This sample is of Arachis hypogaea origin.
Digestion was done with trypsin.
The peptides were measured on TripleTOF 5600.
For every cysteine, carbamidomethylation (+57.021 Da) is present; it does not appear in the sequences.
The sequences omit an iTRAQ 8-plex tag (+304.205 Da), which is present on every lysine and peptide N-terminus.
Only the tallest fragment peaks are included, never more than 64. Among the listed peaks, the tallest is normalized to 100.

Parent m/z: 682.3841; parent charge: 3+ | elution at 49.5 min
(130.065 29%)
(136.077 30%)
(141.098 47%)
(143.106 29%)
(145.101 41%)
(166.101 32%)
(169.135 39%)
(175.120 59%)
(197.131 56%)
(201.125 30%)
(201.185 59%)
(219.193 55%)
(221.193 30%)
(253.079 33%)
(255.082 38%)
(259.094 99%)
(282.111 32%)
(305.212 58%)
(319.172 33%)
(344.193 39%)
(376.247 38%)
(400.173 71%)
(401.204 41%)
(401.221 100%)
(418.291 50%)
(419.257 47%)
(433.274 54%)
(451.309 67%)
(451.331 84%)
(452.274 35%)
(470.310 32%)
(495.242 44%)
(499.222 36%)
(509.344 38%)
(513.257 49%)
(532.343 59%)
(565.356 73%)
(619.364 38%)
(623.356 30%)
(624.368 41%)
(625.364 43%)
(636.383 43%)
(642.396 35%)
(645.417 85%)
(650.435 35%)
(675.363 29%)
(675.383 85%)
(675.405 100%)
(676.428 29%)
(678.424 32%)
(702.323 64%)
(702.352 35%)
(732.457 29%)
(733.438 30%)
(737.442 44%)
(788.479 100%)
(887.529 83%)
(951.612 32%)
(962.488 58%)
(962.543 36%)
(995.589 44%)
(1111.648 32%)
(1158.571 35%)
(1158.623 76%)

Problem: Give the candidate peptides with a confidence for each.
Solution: AGIEIVPVFISVDPER (very high, 99%)

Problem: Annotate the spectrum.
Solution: 175.120 -> y(1) | 305.212 -> whole tag | 376.247 -> b(1) | 401.221 -> y(3) | 433.274 -> b(2) | 499.222 -> y(4)-NH3 | 675.405 -> b(4) | 702.352 -> y(6) | 788.479 -> b(5) | 962.488 -> y(8) | 1158.623 -> y(10)

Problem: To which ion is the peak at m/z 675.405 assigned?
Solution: The identity of the m/z 675.405 peak is b(4): the first 4 residues (AGIE), charge 1+.

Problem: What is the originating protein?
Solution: Thioredoxin domain-containing protein (Ahy_A04g019121, A0A445DFB3), residues 214 to 229.

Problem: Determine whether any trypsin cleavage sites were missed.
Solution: Count: 0.

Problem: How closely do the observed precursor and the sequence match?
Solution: With a calculated m/z of 682.3910, the error comes to -10.1 ppm.